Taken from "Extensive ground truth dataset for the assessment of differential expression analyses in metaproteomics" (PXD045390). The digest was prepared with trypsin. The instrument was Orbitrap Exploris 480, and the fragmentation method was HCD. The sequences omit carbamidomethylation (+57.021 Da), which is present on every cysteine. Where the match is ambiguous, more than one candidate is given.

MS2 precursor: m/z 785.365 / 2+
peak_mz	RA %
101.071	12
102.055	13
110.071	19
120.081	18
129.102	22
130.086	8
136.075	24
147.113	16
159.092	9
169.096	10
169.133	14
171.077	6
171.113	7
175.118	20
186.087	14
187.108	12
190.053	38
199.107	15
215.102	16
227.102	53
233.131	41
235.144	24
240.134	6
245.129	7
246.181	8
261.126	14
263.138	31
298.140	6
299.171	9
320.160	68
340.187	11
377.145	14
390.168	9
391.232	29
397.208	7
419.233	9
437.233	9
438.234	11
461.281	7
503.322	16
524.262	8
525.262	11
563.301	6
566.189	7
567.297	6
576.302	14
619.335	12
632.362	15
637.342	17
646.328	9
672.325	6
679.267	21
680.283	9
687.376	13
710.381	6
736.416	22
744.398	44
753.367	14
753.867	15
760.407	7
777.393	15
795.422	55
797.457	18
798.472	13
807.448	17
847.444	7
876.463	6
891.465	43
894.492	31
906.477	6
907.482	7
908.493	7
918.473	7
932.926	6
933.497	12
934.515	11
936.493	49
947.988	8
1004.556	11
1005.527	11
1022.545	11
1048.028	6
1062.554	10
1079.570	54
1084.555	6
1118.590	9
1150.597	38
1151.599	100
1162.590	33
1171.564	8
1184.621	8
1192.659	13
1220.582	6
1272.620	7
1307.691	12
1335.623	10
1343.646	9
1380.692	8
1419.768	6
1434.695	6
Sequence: [+42.0106]-M[+15.9949]FDNLFGPETGKR (0.90)
Mods: acetylation on the N-terminus and oxidation on M1
Chemical formula: C69H104N18O22S
Calculated mass: 1568.7293 Da
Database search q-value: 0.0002
Neutral mass: 1568.715 Da
Residues whose order the peaks leave open: F2-D3, P8-E9, T10-K12
Matched peaks: 744.40 is y7+ | 891.47 is y8+ | 190.05 is b1+ | 679.27 is b5+ | 175.12 is y1+ | 120.08 is imm. F | 753.87 is precursor-CH4SO++ M+1 | 753.37 is precursor-CH4SO++ | 687.38 is y6+ | 102.06 is imm. E | 1004.56 is y9+ | 437.23 is y8-H2O++ | 1118.59 is y10+ | 1380.69 is y12+ | 461.28 is y4+ | 566.19 is b4+
Likely also present: WIHSIVAEPEIGQVYEGTVVK (3+), giving 147.11 is y1+ | 246.18 is y2+ | 524.26 is b4+ | 632.36 is y6+ | 637.34 is b5+ | 736.42 is b6+ | 795.42 is y7+ | 807.45 is b7+ | 894.49 is y8+ | 936.49 is b8+ | 1022.55 is y9+ | 1079.57 is y10+ | 1162.59 is b10+ | 1192.66 is y11+